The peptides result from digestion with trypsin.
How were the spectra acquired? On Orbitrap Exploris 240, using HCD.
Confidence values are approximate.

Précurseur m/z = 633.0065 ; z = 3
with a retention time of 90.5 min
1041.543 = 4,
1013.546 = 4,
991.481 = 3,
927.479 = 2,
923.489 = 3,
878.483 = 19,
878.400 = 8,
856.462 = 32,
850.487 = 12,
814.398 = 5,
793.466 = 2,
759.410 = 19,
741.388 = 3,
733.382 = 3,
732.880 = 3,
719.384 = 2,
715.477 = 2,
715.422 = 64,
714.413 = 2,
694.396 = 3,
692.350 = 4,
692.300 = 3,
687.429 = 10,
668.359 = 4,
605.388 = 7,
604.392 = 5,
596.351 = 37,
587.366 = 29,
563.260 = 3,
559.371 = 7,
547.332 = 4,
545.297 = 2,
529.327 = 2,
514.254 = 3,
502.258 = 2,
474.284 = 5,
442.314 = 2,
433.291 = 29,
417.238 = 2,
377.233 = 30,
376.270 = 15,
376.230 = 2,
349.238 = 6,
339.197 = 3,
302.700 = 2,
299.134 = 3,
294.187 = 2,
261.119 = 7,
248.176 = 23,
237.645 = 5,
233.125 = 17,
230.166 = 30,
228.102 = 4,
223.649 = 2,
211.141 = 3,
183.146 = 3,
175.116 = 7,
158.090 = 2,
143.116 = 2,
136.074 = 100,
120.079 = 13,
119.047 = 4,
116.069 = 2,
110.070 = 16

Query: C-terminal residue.
K, lysine.

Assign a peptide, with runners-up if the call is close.
1) (+229.16)-FPLQYYPYYGK(+229.16), firm, 99%

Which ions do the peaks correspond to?
m/z 120.079: imm. F
m/z 136.074: imm. Y
m/z 183.146: int PL-CO
m/z 211.141: int PL
m/z 230.166: tag ion
m/z 233.125: int YP-CO
m/z 261.119: int YP
m/z 339.197: int PLQ
m/z 349.238: a1
m/z 376.270: y1
m/z 377.233: b1
m/z 433.291: y2
m/z 474.284: b2
m/z 502.258: int PLQY
m/z 559.371: a3
m/z 587.366: b3
m/z 596.351: y3
m/z 687.429: a4
m/z 715.422: b4
m/z 759.410: y4
m/z 850.487: a5
m/z 856.462: y5
m/z 878.483: b5
m/z 1013.546: a6
m/z 1041.543: b6